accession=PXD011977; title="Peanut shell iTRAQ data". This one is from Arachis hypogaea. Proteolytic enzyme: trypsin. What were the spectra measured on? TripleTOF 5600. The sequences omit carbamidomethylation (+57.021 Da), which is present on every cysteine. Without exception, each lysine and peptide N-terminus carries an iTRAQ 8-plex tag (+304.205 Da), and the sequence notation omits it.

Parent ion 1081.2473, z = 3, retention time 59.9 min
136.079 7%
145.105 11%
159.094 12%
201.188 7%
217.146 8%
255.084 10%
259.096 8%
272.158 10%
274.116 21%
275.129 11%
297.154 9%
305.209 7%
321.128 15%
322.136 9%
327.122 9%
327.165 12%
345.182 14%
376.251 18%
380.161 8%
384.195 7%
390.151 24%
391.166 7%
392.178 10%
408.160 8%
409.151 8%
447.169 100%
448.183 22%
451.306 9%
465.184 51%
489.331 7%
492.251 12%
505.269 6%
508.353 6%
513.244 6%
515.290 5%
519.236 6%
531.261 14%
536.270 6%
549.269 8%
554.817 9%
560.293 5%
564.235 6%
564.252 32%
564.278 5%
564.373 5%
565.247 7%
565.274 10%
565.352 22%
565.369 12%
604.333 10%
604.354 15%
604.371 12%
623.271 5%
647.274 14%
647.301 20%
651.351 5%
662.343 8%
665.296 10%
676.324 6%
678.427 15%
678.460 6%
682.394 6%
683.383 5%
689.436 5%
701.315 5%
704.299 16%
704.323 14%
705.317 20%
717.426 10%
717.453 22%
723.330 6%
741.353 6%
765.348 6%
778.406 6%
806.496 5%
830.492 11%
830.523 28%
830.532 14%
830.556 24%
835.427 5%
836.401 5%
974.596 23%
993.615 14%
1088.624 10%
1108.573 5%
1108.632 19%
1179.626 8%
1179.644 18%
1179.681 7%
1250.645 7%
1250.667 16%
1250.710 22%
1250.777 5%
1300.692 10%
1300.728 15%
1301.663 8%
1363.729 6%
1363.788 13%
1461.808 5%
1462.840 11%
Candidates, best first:
1) AIDLLYDAALVSSGFTPDNPAQLGGK, probability 99%
Formula: C132[13C]14H233N35[15N]2O45 | Cleavages seen: 19 of 25 | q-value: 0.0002 | Neutral mass: 3240.720 Da | Stretches of unproven order: S12-T16, P17-D18, P20-A21
Interpreted peaks: 974.596: y7; 1250.710: b9; 717.453: b4; 1108.632: b7; 376.251: b1; 1179.644: b8; 1300.728: y10; 604.354: b3; 830.532: b5; 993.615: b6; 1363.788: b10; 565.369: y3; 1462.840: b11; 392.178: int. LYD; 1088.624: y8; 297.154: int. PAQ; 451.306: y1; 305.209: whole tag; 489.331: b2; 508.353: y2; 678.460: y4; 505.269: int. DLLY; 806.496: y5